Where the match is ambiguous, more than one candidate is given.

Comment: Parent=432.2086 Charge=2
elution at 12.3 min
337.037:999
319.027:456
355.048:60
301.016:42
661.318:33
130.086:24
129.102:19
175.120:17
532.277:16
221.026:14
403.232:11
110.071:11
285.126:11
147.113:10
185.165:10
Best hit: TTEEVER (confidence 90%)
Elemental formula: C34H58N10O16; Calculated mass: 862.4032 Da; Precursor error: -0.7 ppm; Backbone bonds with an ion: 4 of 6; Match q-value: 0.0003; Measured neutral mass: 862.403 Da
Ion assignments:
mz,ion
175.120,y1
403.232,y3
532.277,y4
661.318,y5

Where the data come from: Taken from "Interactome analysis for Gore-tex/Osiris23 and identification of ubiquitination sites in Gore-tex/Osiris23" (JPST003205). Taxon: Drosophila melanogaster. Sample details: strain: Schneider 2 (S2) cells; material: cultured cells; medium: Sf-900II serum-free medium. Digestion enzyme: trypsin.